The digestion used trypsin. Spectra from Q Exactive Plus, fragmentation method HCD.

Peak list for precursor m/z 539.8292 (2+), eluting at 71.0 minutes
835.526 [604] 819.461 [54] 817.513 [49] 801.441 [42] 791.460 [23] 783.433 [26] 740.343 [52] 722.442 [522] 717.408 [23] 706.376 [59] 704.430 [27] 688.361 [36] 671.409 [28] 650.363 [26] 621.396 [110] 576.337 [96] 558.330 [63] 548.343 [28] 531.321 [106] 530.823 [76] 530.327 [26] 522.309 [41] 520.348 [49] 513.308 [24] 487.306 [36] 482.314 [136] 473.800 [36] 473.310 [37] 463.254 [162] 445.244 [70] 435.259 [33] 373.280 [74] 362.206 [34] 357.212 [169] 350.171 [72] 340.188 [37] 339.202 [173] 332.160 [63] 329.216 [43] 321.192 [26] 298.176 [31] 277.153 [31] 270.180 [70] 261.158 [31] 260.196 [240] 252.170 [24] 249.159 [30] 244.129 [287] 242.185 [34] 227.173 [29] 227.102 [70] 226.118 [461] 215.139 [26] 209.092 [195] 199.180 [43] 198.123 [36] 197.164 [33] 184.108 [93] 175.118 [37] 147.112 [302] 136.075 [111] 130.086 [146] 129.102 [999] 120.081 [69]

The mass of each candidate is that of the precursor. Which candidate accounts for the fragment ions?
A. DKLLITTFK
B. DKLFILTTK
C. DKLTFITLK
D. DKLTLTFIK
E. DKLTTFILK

It is E, DKLTTFILK. b and y ions with a match: 6 for A, 6 for B, 9 for C, 9 for D and 12 for E.

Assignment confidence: 0.99
Explained peaks: y1-18 (129.102); y7 (835.526); y6 (722.442); b2-18 (226.118); y1 (147.112); b2 (244.129); y2 (260.196); b3-18 (339.202); b3 (357.212); int(LTTF) (463.254); y1-17 (130.086); y8(2+) (482.314); y5 (621.396); precursor-18(2+) (530.823); y3 (373.280); int(TTF) (350.171); b2-17 (227.102); imm(F) (120.081); int(TTF-18) (332.160); b6 (706.376); b7 (819.461); y4 (520.348); y7-18 (817.513); a3 (329.216); int(IL-28) (199.180); b7-18 (801.441); b3-17 (340.188); y8-18(2+) (473.310); b6-18 (688.361); y8-17(2+) (473.800); y2-18 (242.185); int(TFI) (362.206); int(FI) (261.158); int(IL) (227.173); y6-18 (704.430); int(LT) (215.139); a7 (791.460)